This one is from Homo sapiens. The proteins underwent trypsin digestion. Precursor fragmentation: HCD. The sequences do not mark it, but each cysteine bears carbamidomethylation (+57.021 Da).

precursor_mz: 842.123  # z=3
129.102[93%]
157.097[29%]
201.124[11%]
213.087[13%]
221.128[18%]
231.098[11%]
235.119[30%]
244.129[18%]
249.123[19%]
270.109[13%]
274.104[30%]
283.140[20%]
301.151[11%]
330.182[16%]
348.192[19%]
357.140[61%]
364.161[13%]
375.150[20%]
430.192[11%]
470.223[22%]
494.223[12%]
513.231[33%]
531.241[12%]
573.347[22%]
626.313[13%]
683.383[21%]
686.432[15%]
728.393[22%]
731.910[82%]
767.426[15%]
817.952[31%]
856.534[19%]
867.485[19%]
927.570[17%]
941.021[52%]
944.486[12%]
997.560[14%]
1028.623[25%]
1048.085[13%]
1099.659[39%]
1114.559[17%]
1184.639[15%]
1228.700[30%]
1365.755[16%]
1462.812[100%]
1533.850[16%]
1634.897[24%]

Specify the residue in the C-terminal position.
Lysine, K.

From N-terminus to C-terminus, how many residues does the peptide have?
Residue count: 24.

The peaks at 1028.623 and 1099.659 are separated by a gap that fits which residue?
It works out to 71.036, which fits alanine (A) (residue mass 71.037).

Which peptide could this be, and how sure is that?
(carb)-ISGETIFVTAPHEATAGIIGVNRK [99%]

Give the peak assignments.
ion	m/z
a1	129.102
b1	157.097
int VT	201.124
int ET-H2O	213.087
int ET	231.098
int PH	235.119
b2	244.129
int SGE	274.104
b3-H2O	283.140
b3	301.151
int FVT-H2O	330.182
int FVT	348.192
int PHE	364.161
int SGET	375.150
b4	430.192
b5-H2O	513.231
b5	531.241
y5	573.347
b6-H2O	626.313
y13++	683.383
y6	686.432
y14++	731.910
y15++	767.426
y16++	817.952
y8	856.534
y17++	867.485
y9	927.570
y18++	941.021
y19++	997.560
y10	1028.623
y20++	1048.085
y11	1099.659
y23++	1184.639
y12	1228.700
y13	1365.755
y14	1462.812
y15	1533.850
y16	1634.897

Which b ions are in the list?
b1, b2, b3, b4 and b5.

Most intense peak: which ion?
m/z 1462.812 is assigned as y14, that is, the last 14 residues (PHEATAGIIGVNRK), charge 1+.

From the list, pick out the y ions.
y5, y6, y8, y9, y10, y11, y12, y13, y14, y15, y16, y17, y18, y19, y20 and y23.